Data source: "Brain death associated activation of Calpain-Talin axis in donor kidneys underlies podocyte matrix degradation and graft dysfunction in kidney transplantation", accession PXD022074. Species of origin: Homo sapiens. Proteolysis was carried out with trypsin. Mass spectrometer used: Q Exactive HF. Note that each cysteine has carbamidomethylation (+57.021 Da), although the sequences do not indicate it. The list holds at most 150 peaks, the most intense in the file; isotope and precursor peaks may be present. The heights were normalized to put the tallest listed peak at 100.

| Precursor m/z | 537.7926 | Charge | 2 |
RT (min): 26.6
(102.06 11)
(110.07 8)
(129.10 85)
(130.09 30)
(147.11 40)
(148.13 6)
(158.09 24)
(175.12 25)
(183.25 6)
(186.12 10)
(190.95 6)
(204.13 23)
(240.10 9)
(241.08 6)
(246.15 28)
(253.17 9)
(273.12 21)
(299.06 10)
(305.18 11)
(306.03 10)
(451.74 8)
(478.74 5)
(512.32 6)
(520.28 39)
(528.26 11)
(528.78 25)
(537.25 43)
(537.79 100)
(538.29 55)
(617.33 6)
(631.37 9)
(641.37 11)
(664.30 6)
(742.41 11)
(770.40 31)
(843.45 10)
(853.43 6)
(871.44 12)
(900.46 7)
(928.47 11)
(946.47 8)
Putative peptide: LRLEEETGK
Estimated probability: 99%
Alternatives: n/a
PTMs: none; Formula: C45H79N13O17; Calculated monoisotopic mass: 1073.5717 Da; Bonds covered: 5 of 8; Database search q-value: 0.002; Source protein: Solute carrier family 22 member 2 (SLC22A2, O15244); Location: 321-329; Species: Homo sapiens
Annotated peaks:
mz,ion
537.79,p^2
129.10,y1-18
538.29,p^2 13C
147.11,y1
770.40,b6
130.09,y1-17
204.13,y2
871.44,b7
305.18,y3
102.06,immonium E
742.41,a6
641.37,b5
928.47,b8
843.45,a7
186.12,y2-18
253.17,b2-17
512.32,b4